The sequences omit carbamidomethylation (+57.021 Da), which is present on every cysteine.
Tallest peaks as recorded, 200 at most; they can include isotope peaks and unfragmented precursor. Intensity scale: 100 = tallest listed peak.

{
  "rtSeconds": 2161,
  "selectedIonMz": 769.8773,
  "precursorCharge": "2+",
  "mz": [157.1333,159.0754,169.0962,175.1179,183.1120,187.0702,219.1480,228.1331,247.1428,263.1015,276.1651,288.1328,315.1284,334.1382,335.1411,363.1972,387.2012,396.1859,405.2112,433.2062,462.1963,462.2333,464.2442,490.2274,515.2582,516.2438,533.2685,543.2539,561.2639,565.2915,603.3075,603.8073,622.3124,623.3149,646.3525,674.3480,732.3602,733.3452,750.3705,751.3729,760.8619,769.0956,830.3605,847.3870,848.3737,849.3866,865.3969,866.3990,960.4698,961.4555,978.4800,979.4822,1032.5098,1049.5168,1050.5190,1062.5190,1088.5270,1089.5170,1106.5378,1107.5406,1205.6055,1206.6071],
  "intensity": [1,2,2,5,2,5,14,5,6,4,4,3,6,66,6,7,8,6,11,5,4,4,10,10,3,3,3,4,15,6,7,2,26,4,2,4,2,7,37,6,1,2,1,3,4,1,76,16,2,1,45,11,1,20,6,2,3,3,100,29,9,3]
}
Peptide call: ADFVGAIDQGTTSTR
Confidence in the match: 99%
Mods: none
Matched intensity: 93%
Bonds covered: 13 of 14
From protein: Glycerol kinase (glpK, I7FVN6)
Order not shown by the fragments: A1-D2
Fragment annotation: 1106.5378 y11, 865.3969 y8, 334.1382 b3, 978.4800 y9, 750.3705 y7, 1107.5406 y11 iso1, 622.3124 y6, 1049.5168 y10, 866.3990 y8 iso1, 561.2639 b6, 219.1480 internal FV-CO, 979.4822 y9 iso1, 405.2112 a4, 490.2274 b5, 464.2442 y4, 1205.6055 y12, 733.3452 y7-NH3, 603.3075 y12++, 363.1972 y3, 565.2915 y5, 751.3729 y7 iso1, 247.1428 internal FV, 1050.5190 y10 iso1, 335.1411 b3 iso1, 433.2062 b4, 175.1179 y1, 228.1331 internal VGA, 187.0702 b2, 623.3149 y6 iso1, 674.3480 b7, 543.2539 b6-H2O, 263.1015 internal DF, 462.2333 a5, 848.3737 y8-NH3, 276.1651 y2, 1206.6071 y12 iso1, 533.2685 a6, 1088.5270 y11-H2O, 847.3870 y8-H2O, 1089.5170 y11-NH3, 732.3602 y7-H2O, 960.4698 y9-H2O, 603.8073 y12++ iso1, 646.3525 a7, 159.0754 a2, 760.8619 precursor-H2O++, 961.4555 y9-NH3

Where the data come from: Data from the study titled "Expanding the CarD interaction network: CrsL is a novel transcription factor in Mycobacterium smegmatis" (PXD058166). Organism(s): Mycolicibacterium smegmatis. FLAG pull-downs were used to find interaction partners of the essential transcription factor CarD and of ApeB in Mycobacterium smegmatis. Eluates from CarD-FLAG, ApeB-FLAG and untagged wild-type strains were analysed at exponential and stationary growth phase, one run each. Conditions of this sample: material: cells; genotype: CarD-FLAG; treatment: anhydrotetracycline induction; dose: 1 ng/mL anhydrotetracycline; time: exponential phase (6 h); medium: Middlebrook 7H9 with 0.2% glycerol and 0.05% Tween 80; extract: anti-FLAG immunoprecipitation eluate. The protease here was trypsin. Which instrument and fragmentation? Orbitrap Fusion Lumos and HCD.